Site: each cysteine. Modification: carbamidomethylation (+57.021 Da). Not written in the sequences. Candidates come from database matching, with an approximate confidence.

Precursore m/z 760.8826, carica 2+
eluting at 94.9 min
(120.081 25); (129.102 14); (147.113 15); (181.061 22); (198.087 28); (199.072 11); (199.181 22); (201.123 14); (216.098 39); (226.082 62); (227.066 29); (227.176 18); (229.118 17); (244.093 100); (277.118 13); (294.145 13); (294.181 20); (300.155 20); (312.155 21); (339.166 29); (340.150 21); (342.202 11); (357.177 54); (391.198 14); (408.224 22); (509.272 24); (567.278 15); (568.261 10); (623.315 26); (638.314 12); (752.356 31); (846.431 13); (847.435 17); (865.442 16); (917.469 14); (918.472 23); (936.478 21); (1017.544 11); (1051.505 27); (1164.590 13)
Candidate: QDILDAIENTNFK (almost certain, 99%)
Monoisotopic mass: 1519.7518 Da | Matched intensity: 84% | Cleavages seen: 11 of 12 | Stretches of unproven order: Q1-D2
Annotated peaks: 120.081 [immonium F]; 129.102 [y1-H2O]; 147.113 [y1]; 199.181 [IL-CO internal]; 201.123 [DI-CO internal]; 216.098 [a2]; 226.082 [b2-H2O]; 227.066 [b2-NH3]; 227.176 [IL internal]; 229.118 [DI internal]; 244.093 [b2]; 294.181 [y2]; 300.155 [LDA internal]; 339.166 [b3-H2O]; 340.150 [b3-NH3]; 342.202 [DIL internal]; 357.177 [b3]; 391.198 [y3-NH3]; 408.224 [y3]; 509.272 [y4]; 567.278 [b5-H2O]; 568.261 [b5-NH3]; 623.315 [y5]; 638.314 [b6-H2O]; 752.356 [y6]; 847.435 [y7-H2O]; 865.442 [y7]; 918.472 [y8-H2O]; 936.478 [y8]; 1051.505 [y9]; 1164.590 [y10]

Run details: Organism(s): Staphylococcus aureus. The digest was prepared with trypsin. Measurements were performed with Q Exactive HF as the instrument.